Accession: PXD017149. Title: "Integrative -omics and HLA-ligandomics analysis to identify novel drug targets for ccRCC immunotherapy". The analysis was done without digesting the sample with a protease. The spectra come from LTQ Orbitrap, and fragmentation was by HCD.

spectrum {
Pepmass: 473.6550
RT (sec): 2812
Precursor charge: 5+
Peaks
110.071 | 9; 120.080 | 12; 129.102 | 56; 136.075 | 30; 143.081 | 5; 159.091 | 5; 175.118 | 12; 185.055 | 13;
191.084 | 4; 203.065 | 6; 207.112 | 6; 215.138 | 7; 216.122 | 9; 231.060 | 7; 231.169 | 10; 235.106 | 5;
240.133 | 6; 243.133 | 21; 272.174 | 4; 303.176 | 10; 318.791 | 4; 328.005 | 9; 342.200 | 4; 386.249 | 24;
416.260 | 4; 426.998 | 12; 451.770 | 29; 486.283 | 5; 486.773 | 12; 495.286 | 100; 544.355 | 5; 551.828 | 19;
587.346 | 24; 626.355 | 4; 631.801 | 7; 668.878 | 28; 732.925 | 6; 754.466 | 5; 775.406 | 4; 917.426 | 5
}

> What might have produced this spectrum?
1. DDEKLNNAKYAISMARKIGAR - very high, 99%

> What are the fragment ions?
mz,ion
136.075,Imm-Y
175.118,y(1)
203.065,a(2)
207.112,internal YA-CO
231.060,b(2)
235.106,internal YA
303.176,y(3)
386.249,y(7)++
416.260,y(4)
451.770,y(8)++
486.283,y(9)-H2O++
486.773,y(9)-NH3++
495.286,y(9)++
544.355,y(5)
551.828,y(10)++
587.346,y(11)++
626.355,y(17)+++
631.801,b(11)++
668.878,y(12)++
732.925,y(13)++
754.466,y(7)-NH3

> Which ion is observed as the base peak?
The ion observed at m/z 495.286 is y(9)++. It represents the last 9 residues (SMARKIGAR), charge 2+.

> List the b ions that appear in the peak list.
b2 and b11.